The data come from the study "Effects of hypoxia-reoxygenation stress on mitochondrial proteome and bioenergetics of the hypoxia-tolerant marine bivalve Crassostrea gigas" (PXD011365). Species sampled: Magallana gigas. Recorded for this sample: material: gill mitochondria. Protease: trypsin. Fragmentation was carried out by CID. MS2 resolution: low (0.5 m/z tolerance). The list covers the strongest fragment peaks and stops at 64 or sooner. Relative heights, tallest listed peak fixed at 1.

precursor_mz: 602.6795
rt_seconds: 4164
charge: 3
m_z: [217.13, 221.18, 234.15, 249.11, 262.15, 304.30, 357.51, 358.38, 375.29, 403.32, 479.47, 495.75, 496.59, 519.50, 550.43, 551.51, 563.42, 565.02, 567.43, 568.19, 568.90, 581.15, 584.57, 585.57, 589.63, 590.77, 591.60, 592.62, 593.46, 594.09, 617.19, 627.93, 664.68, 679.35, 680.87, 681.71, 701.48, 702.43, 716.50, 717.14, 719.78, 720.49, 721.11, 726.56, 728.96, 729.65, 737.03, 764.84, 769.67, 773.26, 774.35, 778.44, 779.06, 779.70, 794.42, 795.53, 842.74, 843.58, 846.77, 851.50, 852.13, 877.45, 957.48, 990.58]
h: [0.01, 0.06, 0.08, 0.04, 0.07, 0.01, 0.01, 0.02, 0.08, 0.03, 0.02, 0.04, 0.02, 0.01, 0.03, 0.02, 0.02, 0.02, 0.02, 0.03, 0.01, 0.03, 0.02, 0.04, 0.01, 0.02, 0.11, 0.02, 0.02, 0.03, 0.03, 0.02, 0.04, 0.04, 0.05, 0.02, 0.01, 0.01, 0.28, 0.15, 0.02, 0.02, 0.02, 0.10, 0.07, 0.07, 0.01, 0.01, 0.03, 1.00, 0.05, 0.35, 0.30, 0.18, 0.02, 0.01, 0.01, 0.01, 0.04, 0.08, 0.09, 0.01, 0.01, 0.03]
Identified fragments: 794.42 is y7, 567.43 is y10++, 617.19 is y11++, 716.50 is y13++, 773.26 is y14++, 846.77 is y15++, 262.15 is b2, 375.29 is b3, 234.15 is a2, 795.53 is y7 isotope
Proposed peptides:
- NFLAQVIILNHPGEIK: 99%
Molecular formula: C84H136N22O22
Error: -1.8 ppm
Matched intensity: 39%
Backbone bonds with an ion: 6 of 15
Residues the ladder does not order: A4-Q5, N10-K16